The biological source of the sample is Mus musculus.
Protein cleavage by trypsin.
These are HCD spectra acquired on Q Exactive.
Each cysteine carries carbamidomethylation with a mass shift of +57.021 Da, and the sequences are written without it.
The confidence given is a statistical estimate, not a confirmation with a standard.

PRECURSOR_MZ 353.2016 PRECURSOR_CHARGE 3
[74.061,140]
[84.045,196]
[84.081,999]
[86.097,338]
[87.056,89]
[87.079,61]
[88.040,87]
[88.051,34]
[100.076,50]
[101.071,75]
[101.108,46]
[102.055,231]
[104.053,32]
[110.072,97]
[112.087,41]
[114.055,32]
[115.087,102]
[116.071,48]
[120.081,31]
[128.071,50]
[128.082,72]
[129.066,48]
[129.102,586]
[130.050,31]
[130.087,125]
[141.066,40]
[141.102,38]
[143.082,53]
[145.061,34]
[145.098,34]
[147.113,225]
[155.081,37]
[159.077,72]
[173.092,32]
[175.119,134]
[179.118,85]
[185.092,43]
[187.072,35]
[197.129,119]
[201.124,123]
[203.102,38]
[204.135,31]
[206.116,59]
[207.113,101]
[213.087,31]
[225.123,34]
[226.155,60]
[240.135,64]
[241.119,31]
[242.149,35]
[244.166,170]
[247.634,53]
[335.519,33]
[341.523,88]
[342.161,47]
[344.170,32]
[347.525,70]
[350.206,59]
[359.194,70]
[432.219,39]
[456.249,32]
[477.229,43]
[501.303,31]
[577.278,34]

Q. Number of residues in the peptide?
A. Number of residues: 9.

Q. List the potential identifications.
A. KETPTEKPK (0.99)

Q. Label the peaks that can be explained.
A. 74.061 y1^2; 84.045 immonium E-18; 84.081 immonium K-17; 101.108 a1; 102.055 immonium E; 129.102 y1-18; 130.087 y1-17; 147.113 y1; 226.155 y2-18; 240.135 b2-18; 241.119 b2-17; 242.149 y4-18^2; 244.166 y2; 347.525 precursor-17^3; 350.206 y6^2; 359.194 b3; 456.249 b4; 501.303 y4